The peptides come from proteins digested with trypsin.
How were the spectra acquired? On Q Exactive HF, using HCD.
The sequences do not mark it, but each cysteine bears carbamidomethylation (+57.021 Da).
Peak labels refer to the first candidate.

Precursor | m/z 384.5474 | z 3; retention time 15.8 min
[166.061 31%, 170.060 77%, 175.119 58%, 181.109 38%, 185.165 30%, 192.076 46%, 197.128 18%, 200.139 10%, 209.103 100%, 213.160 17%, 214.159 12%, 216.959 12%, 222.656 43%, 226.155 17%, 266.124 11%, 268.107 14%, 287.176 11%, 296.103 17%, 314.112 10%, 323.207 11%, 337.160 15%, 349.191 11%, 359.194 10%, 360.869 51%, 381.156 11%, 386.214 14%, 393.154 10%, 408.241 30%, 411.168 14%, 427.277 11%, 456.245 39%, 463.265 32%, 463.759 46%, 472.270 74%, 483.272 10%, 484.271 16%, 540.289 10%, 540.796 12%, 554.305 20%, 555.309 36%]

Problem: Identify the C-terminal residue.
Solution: It is arginine (R).

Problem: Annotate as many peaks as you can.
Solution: 175.119 [y1], 222.656 [y3^2], 287.176 [y4^2], 408.241 [y6^2], 472.270 [y7^2], 540.796 [y8^2], 360.869 [y8^3], 209.103 [b2], 337.160 [b3], 427.277 [y3-NH3], 463.265 [y7-H2O^2], 463.759 [y7-NH3^2], 181.109 [a2], 266.124 [internal-HQ]

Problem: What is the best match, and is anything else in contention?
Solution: AHQLEELRR [99%]